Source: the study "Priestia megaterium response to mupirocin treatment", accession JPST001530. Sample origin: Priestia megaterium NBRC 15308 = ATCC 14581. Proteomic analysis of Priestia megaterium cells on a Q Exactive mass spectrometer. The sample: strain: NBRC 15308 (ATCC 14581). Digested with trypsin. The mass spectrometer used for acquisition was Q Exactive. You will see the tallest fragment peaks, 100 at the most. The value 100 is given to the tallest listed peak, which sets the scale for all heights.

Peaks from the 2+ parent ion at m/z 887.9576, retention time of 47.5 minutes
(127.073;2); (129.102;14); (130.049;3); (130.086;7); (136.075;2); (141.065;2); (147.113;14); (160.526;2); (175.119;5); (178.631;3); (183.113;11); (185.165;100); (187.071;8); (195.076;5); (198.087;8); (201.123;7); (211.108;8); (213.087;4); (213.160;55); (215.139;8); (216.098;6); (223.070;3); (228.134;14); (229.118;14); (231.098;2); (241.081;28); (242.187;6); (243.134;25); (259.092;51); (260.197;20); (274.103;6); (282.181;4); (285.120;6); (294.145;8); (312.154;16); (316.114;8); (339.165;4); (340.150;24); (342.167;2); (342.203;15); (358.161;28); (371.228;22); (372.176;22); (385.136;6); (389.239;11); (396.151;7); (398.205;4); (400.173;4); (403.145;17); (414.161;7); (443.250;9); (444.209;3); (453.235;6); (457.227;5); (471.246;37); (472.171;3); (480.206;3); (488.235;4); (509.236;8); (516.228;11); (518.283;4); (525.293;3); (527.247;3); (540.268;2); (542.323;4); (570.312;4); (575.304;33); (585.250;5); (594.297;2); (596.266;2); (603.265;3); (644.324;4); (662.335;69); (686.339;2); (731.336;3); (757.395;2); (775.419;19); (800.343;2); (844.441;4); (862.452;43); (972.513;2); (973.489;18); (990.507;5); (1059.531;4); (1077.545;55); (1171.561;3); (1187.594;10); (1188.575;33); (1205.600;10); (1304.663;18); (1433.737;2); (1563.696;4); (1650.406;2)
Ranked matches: {"VIEEVQSQSISGEELK": "99%"}
Theoretical neutral mass: 1773.8996 Da
Matched intensity: 84%
Bond coverage: 14 of 15
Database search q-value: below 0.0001
Species: Priestia megaterium
Assignments: 129.10 [y1-H2O], 130.09 [y1-NH3], 147.11 [y1], 183.11 [SI-H2O internal], 185.17 [a2], 187.07 [GE internal], 198.09 [QS-H2O internal], 201.12 [SI internal], 211.11 [EV-H2O internal], 213.16 [b2], 215.14 [IE-CO internal], 216.10 [QS internal], 228.13 [VQ internal], 229.12 [EV internal], 231.10 [EE-CO internal], 241.08 [EE-H2O internal], 242.19 [y2-H2O], 243.13 [IE internal], 259.09 [EE internal], 260.20 [y2], 274.10 [SGE internal], 316.11 [GEE internal], 340.15 [EEV-H2O internal], 342.20 [b3], 358.16 [EEV internal], 371.23 [y3-H2O], 372.18 [IEE internal], 389.24 [y3], 403.15 [SGEE internal], 443.25 [a4], 444.21 [EVQS internal], 453.24 [b4-H2O], 471.25 [b4], 518.28 [y4], 570.31 [b5], 575.30 [y5], 594.30 [y11-H2O^2], 644.32 [y6-H2O], 662.34 [y6], 775.42 [y7], 844.44 [y8-H2O], 862.45 [y8], 973.49 [y9-NH3], 990.51 [y9], 1059.53 [y10-H2O], 1077.55 [y10], 1187.59 [y11-H2O], 1188.58 [y11-NH3], 1205.60 [y11], 1304.66 [y12]